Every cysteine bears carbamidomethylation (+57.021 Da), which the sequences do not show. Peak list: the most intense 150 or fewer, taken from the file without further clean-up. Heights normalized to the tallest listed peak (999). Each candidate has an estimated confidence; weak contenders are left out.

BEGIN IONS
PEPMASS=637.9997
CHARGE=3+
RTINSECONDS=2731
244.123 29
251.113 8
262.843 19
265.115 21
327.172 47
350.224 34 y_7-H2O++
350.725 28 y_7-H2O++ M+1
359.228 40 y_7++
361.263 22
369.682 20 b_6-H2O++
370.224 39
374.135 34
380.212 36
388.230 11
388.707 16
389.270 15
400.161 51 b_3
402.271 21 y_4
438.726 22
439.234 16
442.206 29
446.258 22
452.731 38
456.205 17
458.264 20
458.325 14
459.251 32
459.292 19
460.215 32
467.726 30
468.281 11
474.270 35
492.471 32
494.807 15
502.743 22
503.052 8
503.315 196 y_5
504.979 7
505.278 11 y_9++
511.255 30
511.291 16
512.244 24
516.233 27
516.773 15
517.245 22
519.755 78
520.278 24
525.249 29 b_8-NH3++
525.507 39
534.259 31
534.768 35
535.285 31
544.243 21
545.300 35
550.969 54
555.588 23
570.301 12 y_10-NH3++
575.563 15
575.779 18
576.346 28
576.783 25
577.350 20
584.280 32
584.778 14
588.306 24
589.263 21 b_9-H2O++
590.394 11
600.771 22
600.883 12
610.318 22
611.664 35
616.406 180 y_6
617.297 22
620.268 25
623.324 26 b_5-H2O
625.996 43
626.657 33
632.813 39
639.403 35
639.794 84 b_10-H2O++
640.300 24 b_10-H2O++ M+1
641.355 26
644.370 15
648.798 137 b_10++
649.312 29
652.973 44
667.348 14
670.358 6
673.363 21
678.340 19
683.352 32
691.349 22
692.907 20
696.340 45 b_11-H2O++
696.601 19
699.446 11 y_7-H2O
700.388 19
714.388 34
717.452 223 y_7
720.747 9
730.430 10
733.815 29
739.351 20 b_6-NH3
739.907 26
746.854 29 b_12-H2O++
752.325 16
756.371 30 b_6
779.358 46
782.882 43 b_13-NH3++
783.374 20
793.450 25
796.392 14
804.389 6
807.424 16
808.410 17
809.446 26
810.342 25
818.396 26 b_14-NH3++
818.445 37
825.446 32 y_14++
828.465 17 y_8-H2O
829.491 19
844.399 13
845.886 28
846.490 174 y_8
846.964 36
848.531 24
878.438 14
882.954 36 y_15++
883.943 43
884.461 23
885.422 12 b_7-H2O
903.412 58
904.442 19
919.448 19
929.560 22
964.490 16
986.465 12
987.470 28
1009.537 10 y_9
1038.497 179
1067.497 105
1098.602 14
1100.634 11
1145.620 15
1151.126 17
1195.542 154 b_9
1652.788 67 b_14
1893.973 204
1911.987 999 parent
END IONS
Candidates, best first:
  FDHKLDFYETLTAALK 99%
PTMs: none; Elemental formula: C90H134N20O26; Calculated monoisotopic mass: 1910.9778 Da; Precursor mass error: -0.3 ppm; Cleavages seen: 11 of 15; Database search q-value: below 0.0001; Taxon: Caulobacter vibrioides; Neutral mass: 1910.977 Da; Stretches of unproven order: K4-D6, L15-K16

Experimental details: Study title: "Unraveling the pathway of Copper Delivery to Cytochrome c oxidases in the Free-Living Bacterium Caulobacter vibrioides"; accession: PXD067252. The sample was obtained from Caulobacter vibrioides NA1000. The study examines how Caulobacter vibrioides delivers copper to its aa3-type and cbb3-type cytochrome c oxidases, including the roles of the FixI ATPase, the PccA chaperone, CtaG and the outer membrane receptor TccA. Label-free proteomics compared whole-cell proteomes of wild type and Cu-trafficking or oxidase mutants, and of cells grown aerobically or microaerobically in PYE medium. Recorded for this sample: strain: NA1000; material: whole cells. Enzyme used for proteolysis: trypsin. Measurements were performed with timsTOF Pro as the instrument.